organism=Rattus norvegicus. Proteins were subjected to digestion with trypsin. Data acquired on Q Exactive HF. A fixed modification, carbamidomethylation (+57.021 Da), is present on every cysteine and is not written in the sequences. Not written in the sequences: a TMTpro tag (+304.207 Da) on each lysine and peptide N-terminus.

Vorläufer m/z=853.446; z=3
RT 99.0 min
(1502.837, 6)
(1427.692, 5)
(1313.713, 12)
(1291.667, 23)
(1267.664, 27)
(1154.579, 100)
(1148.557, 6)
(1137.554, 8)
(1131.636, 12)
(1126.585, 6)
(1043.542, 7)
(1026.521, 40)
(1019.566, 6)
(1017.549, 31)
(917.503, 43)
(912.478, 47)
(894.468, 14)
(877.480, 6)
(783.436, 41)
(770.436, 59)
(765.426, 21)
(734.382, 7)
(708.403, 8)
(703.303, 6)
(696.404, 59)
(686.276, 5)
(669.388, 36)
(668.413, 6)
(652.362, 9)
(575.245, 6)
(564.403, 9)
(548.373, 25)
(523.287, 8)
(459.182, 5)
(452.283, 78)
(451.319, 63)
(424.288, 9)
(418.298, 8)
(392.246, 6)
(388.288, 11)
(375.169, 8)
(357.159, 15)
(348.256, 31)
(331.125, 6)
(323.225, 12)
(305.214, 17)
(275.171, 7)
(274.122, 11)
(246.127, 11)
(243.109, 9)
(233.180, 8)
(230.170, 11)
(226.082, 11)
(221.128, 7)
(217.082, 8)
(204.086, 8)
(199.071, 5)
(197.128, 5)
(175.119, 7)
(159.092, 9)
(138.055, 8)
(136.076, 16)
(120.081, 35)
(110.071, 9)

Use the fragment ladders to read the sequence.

The precursor has m/z 853.446 and charge 3+, which gives a neutral mass of 2557.316 Da.

Take water plus a proton (19.018) as the start and read the y series from the C-terminus:
y1 451.319: +432.301 = K(+304.21)
y ion 669.388: +218.069 = a gap (could be A + M(+15.99), or M + S, in either order)
y ion 770.436: +101.048 = T
y ion 917.503: +147.067 = F
y ion 1131.636: +214.133 = a gap (could be L/I + T, in either order)
y ion 1291.667: +160.031 = C(+57.02)
The last y ion falls 1266.66 short of MH+, which corresponds to a gap (residues unknown)

b series, N-terminal end first, starting from the mass of a proton (1.007):
b1 452.283: +451.276 = F with the terminal +304.21
b3 696.404: +244.121 = a gap (could be F + P, or L/I + M, in either order)
b4 783.436: +87.032 = S
b5 912.478: +129.042 = E
b6 1026.521: +114.043 = N
b7 1154.579: +128.058 = Q
b8 1267.664: +113.085 = L/I
b9 1427.692: +160.028 = C(+57.02)

These steps get as far as F[244.121 Da]SENQLC[214.133 Da]FT[218.069 Da]K, leaving the gaps open. L is written for L/I.

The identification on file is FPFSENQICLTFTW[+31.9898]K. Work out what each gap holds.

244.121 = PF (calculated 244.121)
214.133 = LT (calculated 214.132)
218.069 = W[+31.9898] (calculated 218.069)
The peptide's calculated mass is 2557.317 Da.

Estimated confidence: strong, 90%
Ions assigned:
  120.081 immonium F
  159.092 immonium W
  199.071 SE-H2O internal
  217.082 SE internal
  243.109 NQ internal
  246.127 IC-CO internal
  274.122 IC internal
  305.214 cleaved tag
  331.125 SEN internal
  357.159 CLT-H2O internal
  375.169 CLT internal
  424.288 a1+
  451.319 y1+
  452.283 b1+
  459.182 SENQ internal
  575.245 PFSEN internal
  652.362 y2-NH3+
  668.413 a3+
  669.388 y2+
  696.404 b3+
  703.303 PFSENQ internal
  765.426 b4-H2O+
  770.436 y3+
  783.436 b4+
  894.468 b5-H2O+
  912.478 b5+
  917.503 y4+
  1026.521 b6+
  1126.585 a7+
  1131.636 y6+
  1137.554 b7-NH3+
  1154.579 b7+
  1267.664 b8+
  1291.667 y7+
  1427.692 b9+